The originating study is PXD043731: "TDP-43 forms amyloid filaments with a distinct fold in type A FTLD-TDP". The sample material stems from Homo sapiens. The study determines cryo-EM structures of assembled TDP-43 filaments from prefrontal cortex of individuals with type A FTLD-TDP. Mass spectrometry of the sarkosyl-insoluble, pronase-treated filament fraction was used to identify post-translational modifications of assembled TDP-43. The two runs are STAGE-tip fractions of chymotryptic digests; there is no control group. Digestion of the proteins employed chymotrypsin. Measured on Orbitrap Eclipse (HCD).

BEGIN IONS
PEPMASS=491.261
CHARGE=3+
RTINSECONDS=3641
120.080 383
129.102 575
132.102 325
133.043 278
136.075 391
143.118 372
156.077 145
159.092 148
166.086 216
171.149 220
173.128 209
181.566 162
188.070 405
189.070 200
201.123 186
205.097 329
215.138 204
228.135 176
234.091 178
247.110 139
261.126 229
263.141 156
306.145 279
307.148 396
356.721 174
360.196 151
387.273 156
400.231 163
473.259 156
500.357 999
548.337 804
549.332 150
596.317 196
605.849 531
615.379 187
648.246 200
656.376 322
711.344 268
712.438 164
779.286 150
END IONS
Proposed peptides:
1. C[+57.0215]TDLRNPDIRVL (confidence 99%)
Modified residues: carbamidomethylation on C1
Theoretical neutral mass: 1470.7613 Da
Protein: WD repeat-containing protein 48 (WDR48, Q8TAF3)
Protein positions: 278-289
Observed mass: 1470.761 Da
Fragment annotation: 500.357 y4, 548.337 y9 2+, 605.849 y10 2+, 132.102 y1, 656.376 y11 2+, 133.043 a1, 615.379 y5, 234.091 a2, 356.721 y6 2+, 712.438 y6, 387.273 y3